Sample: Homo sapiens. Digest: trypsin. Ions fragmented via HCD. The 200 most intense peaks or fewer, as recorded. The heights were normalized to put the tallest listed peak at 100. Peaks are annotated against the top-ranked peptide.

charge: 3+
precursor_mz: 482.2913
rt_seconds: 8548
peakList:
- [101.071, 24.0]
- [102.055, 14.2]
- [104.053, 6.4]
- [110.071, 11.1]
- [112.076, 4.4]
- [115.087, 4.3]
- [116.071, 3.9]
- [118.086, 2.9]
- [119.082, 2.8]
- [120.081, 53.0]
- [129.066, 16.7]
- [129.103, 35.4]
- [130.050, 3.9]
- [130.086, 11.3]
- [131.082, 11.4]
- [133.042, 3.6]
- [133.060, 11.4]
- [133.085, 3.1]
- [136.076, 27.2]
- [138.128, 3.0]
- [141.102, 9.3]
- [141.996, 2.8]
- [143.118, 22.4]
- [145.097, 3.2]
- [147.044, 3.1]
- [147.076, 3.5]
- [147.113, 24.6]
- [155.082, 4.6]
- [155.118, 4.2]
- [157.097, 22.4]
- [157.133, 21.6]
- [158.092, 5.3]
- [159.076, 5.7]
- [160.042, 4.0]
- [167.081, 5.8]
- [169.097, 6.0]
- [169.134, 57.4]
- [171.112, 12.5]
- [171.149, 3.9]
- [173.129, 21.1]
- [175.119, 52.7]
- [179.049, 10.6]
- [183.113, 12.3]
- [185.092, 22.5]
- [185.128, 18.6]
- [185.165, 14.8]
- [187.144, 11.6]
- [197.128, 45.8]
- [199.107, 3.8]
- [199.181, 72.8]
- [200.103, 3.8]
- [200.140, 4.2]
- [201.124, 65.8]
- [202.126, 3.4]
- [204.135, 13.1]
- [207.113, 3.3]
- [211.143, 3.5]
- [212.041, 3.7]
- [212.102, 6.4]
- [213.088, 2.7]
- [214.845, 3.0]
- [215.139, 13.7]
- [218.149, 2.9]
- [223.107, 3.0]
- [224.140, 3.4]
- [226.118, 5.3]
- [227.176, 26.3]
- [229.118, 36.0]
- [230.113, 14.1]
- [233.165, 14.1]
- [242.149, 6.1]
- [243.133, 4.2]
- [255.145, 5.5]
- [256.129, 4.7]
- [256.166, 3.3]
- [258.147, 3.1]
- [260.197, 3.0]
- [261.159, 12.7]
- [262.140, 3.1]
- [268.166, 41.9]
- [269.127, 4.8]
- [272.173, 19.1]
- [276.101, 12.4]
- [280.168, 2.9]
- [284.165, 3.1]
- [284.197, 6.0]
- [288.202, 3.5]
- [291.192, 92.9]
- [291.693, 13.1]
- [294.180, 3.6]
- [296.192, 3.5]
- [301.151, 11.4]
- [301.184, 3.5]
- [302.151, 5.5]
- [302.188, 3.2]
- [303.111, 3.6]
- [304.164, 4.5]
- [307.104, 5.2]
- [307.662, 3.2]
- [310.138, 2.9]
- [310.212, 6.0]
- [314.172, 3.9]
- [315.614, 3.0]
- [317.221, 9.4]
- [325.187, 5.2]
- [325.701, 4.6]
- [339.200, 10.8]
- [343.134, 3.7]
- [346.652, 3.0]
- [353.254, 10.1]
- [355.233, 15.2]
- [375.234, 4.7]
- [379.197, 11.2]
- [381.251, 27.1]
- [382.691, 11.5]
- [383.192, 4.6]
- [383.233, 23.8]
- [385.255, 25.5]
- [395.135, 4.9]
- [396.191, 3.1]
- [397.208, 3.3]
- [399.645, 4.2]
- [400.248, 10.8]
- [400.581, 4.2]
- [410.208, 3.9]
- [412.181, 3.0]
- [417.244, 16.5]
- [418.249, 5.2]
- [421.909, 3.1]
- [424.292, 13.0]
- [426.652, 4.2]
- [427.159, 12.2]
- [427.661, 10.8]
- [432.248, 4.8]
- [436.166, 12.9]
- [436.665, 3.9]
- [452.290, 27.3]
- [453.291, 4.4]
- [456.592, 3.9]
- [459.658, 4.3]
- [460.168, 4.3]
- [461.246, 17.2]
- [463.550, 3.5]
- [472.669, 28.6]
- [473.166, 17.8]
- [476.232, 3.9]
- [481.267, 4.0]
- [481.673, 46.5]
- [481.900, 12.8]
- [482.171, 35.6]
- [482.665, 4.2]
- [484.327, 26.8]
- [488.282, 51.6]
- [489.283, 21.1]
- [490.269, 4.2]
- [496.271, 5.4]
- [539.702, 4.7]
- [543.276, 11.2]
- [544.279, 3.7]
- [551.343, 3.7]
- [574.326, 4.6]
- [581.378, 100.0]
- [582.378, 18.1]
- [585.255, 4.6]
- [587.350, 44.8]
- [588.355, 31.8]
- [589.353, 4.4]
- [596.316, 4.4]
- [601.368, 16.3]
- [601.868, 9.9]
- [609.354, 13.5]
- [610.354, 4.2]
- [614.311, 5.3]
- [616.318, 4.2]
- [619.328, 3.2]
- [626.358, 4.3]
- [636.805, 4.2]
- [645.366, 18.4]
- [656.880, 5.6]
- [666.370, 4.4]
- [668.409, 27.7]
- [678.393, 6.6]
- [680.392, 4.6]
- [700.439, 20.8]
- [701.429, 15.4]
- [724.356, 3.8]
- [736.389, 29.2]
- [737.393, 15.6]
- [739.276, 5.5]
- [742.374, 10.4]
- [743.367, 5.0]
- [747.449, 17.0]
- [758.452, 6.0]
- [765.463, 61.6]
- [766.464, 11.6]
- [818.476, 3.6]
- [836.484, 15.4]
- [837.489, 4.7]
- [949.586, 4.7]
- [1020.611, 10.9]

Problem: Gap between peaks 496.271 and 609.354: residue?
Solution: Observed difference: 113.083. Matching residue: leucine or isoleucine (L/I). Residue mass: 113.084.

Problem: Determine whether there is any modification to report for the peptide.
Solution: No, none to report.

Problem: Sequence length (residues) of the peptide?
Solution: 14 residues in total.

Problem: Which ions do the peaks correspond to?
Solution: E immonium = 102.055; y1-NH3 = 158.092; y1 = 175.119; a2 = 201.124; a2 iso1 = 202.126; b2 = 229.118; y2-NH3 = 255.145; int APS = 256.129; int ALA = 256.166; int PVA = 268.166; y2 = 272.173; int VAL = 284.197; y5²⁺ = 291.192; y5²⁺ iso1 = 291.693; int PVI = 310.212; y6-H2O²⁺ = 325.701; int VALA = 355.233; int PVAL = 381.251; y7²⁺ = 383.233; y3 = 385.255; int EPVA = 397.208; int PVALA = 452.290; int PVALA iso1 = 453.291; y4 = 484.327; b5 = 496.271; y11-H2O²⁺ = 551.343; y5 = 581.378; y5 iso1 = 582.378; b6 = 609.354; b6 iso1 = 610.354; y6 = 668.409; b7 = 680.392; y7-H2O = 747.449; y7 = 765.463; y7 iso1 = 766.464; y8-H2O = 818.476; y8 = 836.484; y8 iso1 = 837.489; y9 = 949.586; y10 = 1020.611

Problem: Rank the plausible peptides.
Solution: VEPVALAPSPVIPR
How sure: almost certain
Next best: none close

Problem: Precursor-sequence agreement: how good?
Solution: The m/z should be 482.2889 in theory, so the error is +4.9 ppm.

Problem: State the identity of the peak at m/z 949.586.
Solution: The identity of the m/z 949.586 peak is y9: the last 9 residues (LAPSPVIPR), charge 1+.

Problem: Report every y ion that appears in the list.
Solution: y1, y2, y3, y4, y5, y6, y7, y8, y9 and y10.

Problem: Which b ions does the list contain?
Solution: b2, b5, b6 and b7.